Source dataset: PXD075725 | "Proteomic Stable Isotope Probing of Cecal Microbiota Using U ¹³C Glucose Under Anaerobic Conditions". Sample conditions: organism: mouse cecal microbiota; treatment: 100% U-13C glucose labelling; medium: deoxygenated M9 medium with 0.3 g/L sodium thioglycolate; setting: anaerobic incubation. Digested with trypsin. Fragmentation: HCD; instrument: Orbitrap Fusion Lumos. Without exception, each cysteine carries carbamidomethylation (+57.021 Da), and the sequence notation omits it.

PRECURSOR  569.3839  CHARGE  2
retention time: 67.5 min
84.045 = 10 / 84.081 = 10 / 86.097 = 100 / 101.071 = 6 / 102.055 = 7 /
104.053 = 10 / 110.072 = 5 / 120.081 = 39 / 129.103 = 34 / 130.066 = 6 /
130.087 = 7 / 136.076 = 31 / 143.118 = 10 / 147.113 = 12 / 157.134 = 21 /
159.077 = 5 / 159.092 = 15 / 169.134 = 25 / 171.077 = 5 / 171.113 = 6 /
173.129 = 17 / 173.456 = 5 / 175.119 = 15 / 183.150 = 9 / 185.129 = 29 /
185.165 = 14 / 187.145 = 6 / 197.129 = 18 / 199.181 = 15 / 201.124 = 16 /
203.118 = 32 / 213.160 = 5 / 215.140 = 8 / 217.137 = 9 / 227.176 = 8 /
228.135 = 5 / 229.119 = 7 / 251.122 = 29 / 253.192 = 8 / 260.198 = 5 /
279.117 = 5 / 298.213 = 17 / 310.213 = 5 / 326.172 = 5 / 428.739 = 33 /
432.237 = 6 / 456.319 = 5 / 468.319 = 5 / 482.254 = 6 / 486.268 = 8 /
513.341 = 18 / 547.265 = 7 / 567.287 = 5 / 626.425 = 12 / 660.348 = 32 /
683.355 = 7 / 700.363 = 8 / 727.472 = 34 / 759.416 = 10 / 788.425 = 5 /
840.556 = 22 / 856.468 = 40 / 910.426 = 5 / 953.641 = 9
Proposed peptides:
- IAILTLGPVLK - near certain
Modifications: none
Theoretical neutral mass: 1136.7533 Da
Intensity explained: 37%
Bonds covered: 8 of 10
Observed mass: 1136.753 Da
Peak identities: y1 at 147.113 | y2 at 260.198 | y4 at 456.319 | y5 at 513.341 | y6 at 626.425 | y7 at 727.472 | y8 at 840.556 | y9 at 953.641 | b2 at 185.129 | b3 at 298.213 | y1-18 at 129.103 | y1-17 at 130.087 | y9-18(2+) at 468.319 | a2 at 157.134 | int PVL at 310.213 | K-17 immonium at 84.081 | L/I immonium at 86.097